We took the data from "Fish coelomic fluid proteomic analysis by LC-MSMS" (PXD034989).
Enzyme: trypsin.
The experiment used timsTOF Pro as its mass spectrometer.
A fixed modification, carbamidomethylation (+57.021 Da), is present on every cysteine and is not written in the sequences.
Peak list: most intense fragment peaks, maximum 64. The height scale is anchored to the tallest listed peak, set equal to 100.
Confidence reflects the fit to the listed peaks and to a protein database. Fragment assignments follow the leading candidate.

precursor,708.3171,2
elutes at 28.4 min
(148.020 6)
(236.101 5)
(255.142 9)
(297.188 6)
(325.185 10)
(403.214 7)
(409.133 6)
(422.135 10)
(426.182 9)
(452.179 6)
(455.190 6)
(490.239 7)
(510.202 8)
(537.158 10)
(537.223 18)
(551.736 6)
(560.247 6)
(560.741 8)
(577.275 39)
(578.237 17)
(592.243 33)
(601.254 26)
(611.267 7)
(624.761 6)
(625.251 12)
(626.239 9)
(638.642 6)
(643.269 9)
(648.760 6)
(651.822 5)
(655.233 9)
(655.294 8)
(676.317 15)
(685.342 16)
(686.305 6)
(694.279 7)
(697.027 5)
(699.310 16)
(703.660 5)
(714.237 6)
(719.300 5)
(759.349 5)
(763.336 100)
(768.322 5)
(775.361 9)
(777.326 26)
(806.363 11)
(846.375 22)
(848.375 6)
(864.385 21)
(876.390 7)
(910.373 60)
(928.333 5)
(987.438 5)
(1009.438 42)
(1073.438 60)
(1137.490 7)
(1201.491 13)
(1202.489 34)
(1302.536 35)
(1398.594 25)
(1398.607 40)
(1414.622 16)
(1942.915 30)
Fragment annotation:
403.214: y3 +MPR
490.239: y4 +S
577.275: y5 +S
763.336: y7 +DA
910.373: y8 +M(+15.99)
1073.438: y9 +Y
537.223: y9 2+
1201.491: y10 +Q
601.254: y10 2+
1302.536: y11 +T
768.322: b6
255.142: y2-NH3
560.247: y5-NH3
846.375: y8-CH4SO
1009.438: y9-CH4SO
1137.490: y10-CH4SO
592.243: y10-H2O 2+
643.269: y11-NH3 2+
325.185: b3-H2O
775.361: b7-CH4SO
676.317: precursor-CH4SO 2+
699.310: precursor-H2O 2+
Best candidate: LTQYM(+15.99)DASSMPR [99%]
PTMs: oxidation on M5; Elemental formula: C58H94N16O21S2; Calculated monoisotopic mass: 1414.6221 Da; Mass error: -1.7 ppm; Cleavages seen: 9 of 11; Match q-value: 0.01; Residues whose order the peaks leave open: M10-R12